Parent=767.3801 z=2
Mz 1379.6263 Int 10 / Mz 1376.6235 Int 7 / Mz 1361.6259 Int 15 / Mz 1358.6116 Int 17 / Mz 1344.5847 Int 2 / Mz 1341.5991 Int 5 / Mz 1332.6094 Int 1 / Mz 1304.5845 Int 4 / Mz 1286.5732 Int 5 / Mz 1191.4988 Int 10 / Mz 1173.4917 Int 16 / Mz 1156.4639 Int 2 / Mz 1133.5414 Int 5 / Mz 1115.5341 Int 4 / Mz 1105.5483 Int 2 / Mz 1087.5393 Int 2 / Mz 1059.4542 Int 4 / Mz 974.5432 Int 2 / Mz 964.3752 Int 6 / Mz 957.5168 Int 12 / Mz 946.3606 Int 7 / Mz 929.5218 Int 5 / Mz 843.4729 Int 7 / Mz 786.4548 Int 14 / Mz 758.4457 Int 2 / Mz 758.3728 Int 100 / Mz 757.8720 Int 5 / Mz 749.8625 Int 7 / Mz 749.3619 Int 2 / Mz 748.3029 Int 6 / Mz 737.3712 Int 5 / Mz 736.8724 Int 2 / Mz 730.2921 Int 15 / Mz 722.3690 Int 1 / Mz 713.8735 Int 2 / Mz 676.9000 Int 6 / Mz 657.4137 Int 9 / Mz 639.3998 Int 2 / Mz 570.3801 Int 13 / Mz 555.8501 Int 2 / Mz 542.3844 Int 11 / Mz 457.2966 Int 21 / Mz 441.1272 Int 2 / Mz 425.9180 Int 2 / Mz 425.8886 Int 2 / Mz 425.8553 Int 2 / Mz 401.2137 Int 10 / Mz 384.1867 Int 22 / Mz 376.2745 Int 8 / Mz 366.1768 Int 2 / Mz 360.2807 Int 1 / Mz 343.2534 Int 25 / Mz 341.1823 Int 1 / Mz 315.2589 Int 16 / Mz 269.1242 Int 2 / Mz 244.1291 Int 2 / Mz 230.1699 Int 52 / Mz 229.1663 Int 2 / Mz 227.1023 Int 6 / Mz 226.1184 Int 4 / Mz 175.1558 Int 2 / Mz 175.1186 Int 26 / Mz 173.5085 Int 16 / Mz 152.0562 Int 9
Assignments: no assignments
Candidate peptides: no reliable match
Neutral mass: 1532.746 Da

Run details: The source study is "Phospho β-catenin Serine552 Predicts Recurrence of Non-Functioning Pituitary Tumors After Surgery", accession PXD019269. The sample was obtained from Homo sapiens. Experimental condition: material: pituitary tumour tissue; clinical group: non-functioning pituitary tumour; extract: TiO2 phosphopeptide enrichment; tmt channels: non-invasive/non-recurrent (126), invasive (127, 129), recurrent (130); fraction: bRPLC fraction 3. Protein cleavage by trypsin. Mass spectrometer LTQ Orbitrap, fragmentation HCD.